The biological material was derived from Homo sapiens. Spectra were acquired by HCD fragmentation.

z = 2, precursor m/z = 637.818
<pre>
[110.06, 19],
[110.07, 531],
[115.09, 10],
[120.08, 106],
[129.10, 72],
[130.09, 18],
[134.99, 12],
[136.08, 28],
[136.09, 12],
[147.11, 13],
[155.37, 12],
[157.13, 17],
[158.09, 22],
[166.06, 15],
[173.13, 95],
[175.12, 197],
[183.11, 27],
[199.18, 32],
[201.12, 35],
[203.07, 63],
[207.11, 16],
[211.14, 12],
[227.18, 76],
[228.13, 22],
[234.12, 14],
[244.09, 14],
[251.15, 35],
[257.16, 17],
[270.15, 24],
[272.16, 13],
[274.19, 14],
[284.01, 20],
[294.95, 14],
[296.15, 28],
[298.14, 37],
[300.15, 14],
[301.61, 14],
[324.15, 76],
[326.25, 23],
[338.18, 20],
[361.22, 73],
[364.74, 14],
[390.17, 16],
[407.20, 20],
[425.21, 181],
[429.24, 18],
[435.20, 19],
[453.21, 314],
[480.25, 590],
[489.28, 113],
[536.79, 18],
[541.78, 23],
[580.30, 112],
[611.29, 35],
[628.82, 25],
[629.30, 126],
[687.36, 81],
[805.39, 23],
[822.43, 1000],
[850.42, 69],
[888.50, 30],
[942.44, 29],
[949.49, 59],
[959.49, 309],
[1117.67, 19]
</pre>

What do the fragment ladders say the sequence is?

The precursor appears at m/z 637.818 with charge 2+; its neutral mass is 1273.621 Da.

y-ion ladder, read starting at the C-terminus, from H2O plus a proton (19.018):
y1 175.12: +156.10 = R
y2 274.19: +99.07 = V
y3 361.22: +87.03 = S
y4 489.28: +128.06 = Q
y6 822.43: +333.15 = a gap that could be F + W
y7 959.49: +137.06 = H
Delta (MH+ - last y): 315.14 = a gap that could be E + W

The b-ion series, read from the N-terminus, with a start of 1.007 (one proton):
b2 203.07: +202.06 = a gap that could be A + M, or D + S
b4 453.21: +250.14 = a gap that could be H + L/I

Joining the ladders at b 203.07 and y 959.49: 113.08 = L/I

These singly charged ions give only part of the sequence: (202.06 Da)LH(333.15 Da)QSVR. Read L as L or I.

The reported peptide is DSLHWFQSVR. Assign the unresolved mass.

202.06 = DS (calculated 202.059)
333.15 = WF (calculated 333.148)
Total: 1273.620 Da calculated, 1273.621 Da from the precursor.

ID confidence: 0.99
Peak identities:
* 110.07 = imm(H)
* 120.08 = imm(F)
* 158.09 = y1-NH3
* 173.13 = int(SL-CO)
* 175.12 = y1
* 183.11 = int(SL-H2O)
* 201.12 = int(SL)
* 203.07 = b2
* 251.15 = int(LH)
* 257.16 = y2-NH3
* 274.19 = y2
* 296.15 = int(HW-CO)
* 298.14 = b3-H2O
* 324.15 = int(HW)
* 338.18 = int(SLH)
* 361.22 = y3
* 425.21 = a4
* 453.21 = b4
* 480.25 = y7++
* 489.28 = y4
* 536.79 = y8++
* 580.30 = y9++
* 629.30 = p-NH3++
* 822.43 = y6
* 959.49 = y7